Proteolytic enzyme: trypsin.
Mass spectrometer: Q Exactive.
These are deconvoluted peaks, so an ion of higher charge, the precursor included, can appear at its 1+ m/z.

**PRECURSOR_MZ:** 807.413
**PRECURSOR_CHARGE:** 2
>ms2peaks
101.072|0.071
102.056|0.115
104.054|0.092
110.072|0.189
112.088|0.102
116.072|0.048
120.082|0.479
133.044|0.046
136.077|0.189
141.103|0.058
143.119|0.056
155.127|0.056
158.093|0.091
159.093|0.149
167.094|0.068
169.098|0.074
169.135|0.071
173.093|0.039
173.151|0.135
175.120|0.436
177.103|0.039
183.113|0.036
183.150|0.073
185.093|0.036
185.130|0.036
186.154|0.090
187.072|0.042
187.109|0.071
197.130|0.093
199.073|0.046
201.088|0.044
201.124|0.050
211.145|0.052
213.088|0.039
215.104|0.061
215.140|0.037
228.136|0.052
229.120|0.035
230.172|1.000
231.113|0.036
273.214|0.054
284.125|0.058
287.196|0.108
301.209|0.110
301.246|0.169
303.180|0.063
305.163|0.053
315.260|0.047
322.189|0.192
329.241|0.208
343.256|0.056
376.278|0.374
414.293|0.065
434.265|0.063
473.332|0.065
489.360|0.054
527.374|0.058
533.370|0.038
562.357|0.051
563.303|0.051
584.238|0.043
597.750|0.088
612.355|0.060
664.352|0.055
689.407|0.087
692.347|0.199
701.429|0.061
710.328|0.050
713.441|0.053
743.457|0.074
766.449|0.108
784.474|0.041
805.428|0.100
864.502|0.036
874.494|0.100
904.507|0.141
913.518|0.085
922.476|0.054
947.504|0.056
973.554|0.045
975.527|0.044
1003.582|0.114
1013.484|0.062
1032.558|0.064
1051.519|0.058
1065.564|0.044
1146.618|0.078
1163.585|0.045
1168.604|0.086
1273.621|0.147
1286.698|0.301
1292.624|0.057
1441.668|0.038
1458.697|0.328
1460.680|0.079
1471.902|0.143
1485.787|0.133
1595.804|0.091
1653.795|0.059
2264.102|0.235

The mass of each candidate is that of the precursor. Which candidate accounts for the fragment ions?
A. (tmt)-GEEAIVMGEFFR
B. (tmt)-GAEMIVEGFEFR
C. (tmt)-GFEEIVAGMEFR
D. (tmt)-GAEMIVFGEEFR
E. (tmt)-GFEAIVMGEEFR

Choose C, (tmt)-GFEEIVAGMEFR.

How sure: near certain, 99%
Explained peaks:
* 175.120 = y1
* 322.189 = y2
* 710.328 = y6
* 922.476 = y8
* 1051.519 = y9
* 287.196 = b1
* 434.265 = b2
* 563.303 = b3
* 692.347 = b4
* 805.428 = b5
* 904.507 = b6
* 975.527 = b7
* 1032.558 = b8
* 1163.585 = b9
* 1292.624 = b10
* 158.093 = y1-NH3
* 305.163 = y2-NH3
* 664.352 = a4
* 228.136 = internal VAG
* 102.056 = E immonium
* 104.054 = M immonium
* 112.088 = R-NH3 immonium
* 120.082 = F immonium
* 230.172 = intact tag